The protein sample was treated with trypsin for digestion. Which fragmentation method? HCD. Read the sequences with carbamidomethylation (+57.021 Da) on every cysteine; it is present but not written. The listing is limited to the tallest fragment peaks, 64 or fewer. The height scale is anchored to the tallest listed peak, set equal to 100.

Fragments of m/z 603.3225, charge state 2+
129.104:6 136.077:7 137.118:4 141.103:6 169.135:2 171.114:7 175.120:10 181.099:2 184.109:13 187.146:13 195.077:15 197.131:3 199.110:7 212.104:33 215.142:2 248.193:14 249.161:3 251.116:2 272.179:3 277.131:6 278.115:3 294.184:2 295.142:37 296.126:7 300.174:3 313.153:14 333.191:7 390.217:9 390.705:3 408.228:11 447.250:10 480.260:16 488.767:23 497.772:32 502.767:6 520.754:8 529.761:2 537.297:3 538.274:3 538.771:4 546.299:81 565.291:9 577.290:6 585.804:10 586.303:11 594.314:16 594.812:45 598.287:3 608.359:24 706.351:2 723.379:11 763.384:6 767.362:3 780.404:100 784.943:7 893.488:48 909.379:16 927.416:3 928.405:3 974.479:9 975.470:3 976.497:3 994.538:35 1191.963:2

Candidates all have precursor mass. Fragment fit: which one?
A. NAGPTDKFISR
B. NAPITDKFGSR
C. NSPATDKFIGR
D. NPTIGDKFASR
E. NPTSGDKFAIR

NPTIGDKFASR, candidate D.

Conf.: 0.99
Fragment matches:
| m/z | ion |
|---|---|
| 175.120 | y1 |
| 333.191 | y3 |
| 480.260 | y4 |
| 608.359 | y5 |
| 723.379 | y6 |
| 780.404 | y7 |
| 390.705 | y7^2 |
| 893.488 | y8 |
| 447.250 | y8^2 |
| 994.538 | y9 |
| 497.772 | y9^2 |
| 546.299 | y10^2 |
| 212.104 | b2 |
| 313.153 | b3 |
| 598.287 | b6 |
| 706.351 | y6-NH3 |
| 763.384 | y7-NH3 |
| 488.767 | y9-H2O^2 |
| 537.297 | y10-H2O^2 |
| 195.077 | b2-NH3 |
| 295.142 | b3-H2O |
| 296.126 | b3-NH3 |
| 408.228 | b4-H2O |
| 184.109 | a2 |
| 594.314 | p-H2O^2 |
| 594.812 | p-NH3^2 |
| 171.114 | internal IG |
| 181.099 | internal PT-H2O |
| 187.146 | internal TI-CO |
| 197.131 | internal TI-H2O |
| 199.110 | internal PT |
| 215.142 | internal TI |